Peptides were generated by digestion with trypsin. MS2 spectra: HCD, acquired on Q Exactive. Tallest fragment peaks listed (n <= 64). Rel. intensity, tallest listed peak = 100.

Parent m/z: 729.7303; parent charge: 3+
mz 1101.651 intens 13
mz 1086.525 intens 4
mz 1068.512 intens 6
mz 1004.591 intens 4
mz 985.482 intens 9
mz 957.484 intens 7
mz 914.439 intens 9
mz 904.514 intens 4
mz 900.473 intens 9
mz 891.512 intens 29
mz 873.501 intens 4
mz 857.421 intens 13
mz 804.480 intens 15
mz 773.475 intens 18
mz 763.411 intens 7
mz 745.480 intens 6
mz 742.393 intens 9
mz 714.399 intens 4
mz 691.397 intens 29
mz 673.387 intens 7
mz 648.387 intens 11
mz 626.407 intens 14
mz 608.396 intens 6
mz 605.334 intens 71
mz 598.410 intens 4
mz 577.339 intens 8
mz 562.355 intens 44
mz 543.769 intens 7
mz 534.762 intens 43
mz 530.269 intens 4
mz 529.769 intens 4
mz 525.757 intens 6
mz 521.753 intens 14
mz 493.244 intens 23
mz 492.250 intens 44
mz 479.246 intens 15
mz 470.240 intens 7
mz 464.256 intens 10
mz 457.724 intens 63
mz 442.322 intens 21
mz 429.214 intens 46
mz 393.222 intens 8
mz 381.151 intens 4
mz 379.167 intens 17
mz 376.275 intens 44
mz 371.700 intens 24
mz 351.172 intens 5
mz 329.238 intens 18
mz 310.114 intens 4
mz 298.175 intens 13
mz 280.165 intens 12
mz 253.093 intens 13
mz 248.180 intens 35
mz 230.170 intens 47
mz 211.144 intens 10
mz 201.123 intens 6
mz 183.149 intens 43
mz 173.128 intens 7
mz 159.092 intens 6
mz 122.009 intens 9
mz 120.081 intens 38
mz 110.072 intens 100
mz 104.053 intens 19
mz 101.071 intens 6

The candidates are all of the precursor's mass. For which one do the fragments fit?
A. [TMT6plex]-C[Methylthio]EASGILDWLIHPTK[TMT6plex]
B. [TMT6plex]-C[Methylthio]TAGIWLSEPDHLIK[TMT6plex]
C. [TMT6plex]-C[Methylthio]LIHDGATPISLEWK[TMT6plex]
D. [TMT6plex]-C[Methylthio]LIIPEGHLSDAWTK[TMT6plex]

C ([TMT6plex]-C[Methylthio]LIHDGATPISLEWK[TMT6plex]). Matched ions (b and y): 3 for A, 2 for B, 20 for C and 4 for D.

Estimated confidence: 99%
Ions assigned: 110.072 [Imm-H]; 605.334 [b3]; 457.724 [b6^2+]; 230.170 [tag ion]; 429.214 [b5^2+]; 562.355 [y2]; 376.275 [y1]; 492.250 [b2]; 534.762 [b8-18^2+]; 183.149 [int. PI-28]; 891.512 [y5]; 691.397 [y3]; 371.700 [b4^2+]; 493.244 [b7^2+]; 379.167 [b1]; 804.480 [y4]; 1101.651 [y7]; 857.421 [b5]; 298.175 [int. PIS]; 253.093 [int. HD]; 280.165 [int. PIS-18]; 211.144 [int. PI]; 464.256 [a2]; 914.439 [b6]; 742.393 [b4]; 985.482 [b7]; 577.339 [a3]; 173.128 [int. IS-28]; 673.387 [y3-18]; 957.484 [a7]; 543.769 [b8^2+]; 201.123 [int. IS]; 159.092 [Imm-W]; 1068.512 [b8-18]; 351.172 [a1]; 1004.591 [y6]; 310.114 [int. HDG]; 873.501 [y5-18]; 1086.525 [b8]; 381.151 [int. HDGA]; 714.399 [a4]